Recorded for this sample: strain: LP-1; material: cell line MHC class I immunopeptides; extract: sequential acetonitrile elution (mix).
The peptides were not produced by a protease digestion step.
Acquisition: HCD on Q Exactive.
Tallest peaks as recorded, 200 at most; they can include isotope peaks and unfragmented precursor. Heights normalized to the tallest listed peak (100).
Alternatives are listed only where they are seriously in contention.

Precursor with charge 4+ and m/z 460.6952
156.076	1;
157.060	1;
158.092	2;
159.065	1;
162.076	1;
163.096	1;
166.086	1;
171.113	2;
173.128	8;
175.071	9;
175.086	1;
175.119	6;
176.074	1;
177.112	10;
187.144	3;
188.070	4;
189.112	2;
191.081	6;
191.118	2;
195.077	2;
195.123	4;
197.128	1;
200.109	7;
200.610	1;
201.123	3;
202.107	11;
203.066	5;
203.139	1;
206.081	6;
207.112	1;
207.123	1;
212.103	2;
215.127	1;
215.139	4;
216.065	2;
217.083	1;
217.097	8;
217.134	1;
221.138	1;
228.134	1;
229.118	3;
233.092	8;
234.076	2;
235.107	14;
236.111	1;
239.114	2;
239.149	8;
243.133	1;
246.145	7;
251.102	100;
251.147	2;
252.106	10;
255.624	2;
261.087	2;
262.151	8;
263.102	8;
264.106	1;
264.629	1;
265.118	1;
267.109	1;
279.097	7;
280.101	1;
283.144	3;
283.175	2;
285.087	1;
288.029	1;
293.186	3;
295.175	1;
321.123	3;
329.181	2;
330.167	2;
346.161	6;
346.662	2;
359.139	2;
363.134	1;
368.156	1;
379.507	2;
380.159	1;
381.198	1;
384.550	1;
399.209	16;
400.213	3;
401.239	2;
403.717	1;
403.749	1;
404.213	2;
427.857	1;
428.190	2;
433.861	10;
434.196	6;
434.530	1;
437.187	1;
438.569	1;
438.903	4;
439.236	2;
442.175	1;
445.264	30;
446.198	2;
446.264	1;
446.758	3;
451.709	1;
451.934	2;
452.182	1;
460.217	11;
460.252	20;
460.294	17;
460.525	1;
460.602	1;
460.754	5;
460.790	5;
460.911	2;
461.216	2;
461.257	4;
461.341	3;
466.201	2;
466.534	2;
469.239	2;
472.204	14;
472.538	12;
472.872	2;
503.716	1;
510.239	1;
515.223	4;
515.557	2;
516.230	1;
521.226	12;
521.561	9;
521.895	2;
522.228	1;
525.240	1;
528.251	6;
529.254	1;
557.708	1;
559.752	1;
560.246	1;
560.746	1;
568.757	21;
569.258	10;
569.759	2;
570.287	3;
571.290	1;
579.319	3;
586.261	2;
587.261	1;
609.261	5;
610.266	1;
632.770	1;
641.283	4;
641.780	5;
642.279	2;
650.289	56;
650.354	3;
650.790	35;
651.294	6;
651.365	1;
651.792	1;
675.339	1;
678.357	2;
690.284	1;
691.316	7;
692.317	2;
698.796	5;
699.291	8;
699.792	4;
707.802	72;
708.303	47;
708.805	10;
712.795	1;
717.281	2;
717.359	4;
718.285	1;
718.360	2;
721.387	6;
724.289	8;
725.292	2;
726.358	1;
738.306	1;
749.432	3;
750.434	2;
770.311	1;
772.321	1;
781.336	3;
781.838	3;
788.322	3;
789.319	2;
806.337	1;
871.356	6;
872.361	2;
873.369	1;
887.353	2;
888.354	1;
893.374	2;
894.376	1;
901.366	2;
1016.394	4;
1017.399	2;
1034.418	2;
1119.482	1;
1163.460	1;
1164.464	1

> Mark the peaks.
{"175.12": "y1 +R", "262.15": "y2 +S", "399.21": "y3 +H", "200.11": "y3++", "528.25": "y4 +E", "264.63": "y4++", "691.32": "y5 +Y", "346.16": "y5++", "806.34": "y6 +D", "893.37": "y7 +S", "525.24": "y8++ +R", "568.76": "y9++ +S", "379.51": "y9+++", "650.29": "y10++ +Y", "433.86": "y10+++", "707.80": "y11++ +D", "472.20": "y11+++", "781.34": "y12++ +F", "521.23": "y12+++", "279.10": "b2 +DY", "1034.42": "b8", "158.09": "y1-NH3", "381.20": "y3-H2O", "510.24": "y4-H2O", "255.62": "y4-H2O++", "1119.48": "y9-NH3", "559.75": "y9-H2O++", "560.25": "y9-NH3++", "641.28": "y10-H2O++", "641.78": "y10-NH3++", "698.80": "y11-H2O++", "699.29": "y11-NH3++", "261.09": "b2-H2O", "251.10": "a2", "175.07": "int SD-CO", "203.07": "int SD", "235.11": "int FD-CO", "239.11": "int EH-CO", "263.10": "int FD", "267.11": "int EH", "446.20": "int SRSD", "522.23": "int DYSR", "176.07": "int SD-CO M+1", "200.61": "y3++ M+1", "236.11": "int FD-CO M+1", "252.11": "a2 M+1", "264.11": "int FD M+1", "280.10": "b2 M+1", "346.66": "y5++ M+1", "400.21": "y3 M+1", "434.20": "y10+++ M+1", "434.53": "y10+++ M+2", "472.54": "y11+++ M+1", "472.87": "y11+++ M+2", "521.56": "y12+++ M+1", "521.90": "y12+++ M+2", "529.25": "y4 M+1", "560.75": "y9-NH3++ M+1", "569.26": "y9++ M+1", "569.76": "y9++ M+2", "642.28": "y10-NH3++ M+1", "650.79": "y10++ M+1", "651.29": "y10++ M+2", "651.79": "y10++ M+3", "692.32": "y5 M+1", "699.79": "y11-NH3++ M+1", "708.30": "y11++ M+1", "708.81": "y11++ M+2", "781.84": "y12++ M+1", "894.38": "y7 M+1"}

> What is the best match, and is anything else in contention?
DYFDYSRSDYEHSR, probability 99%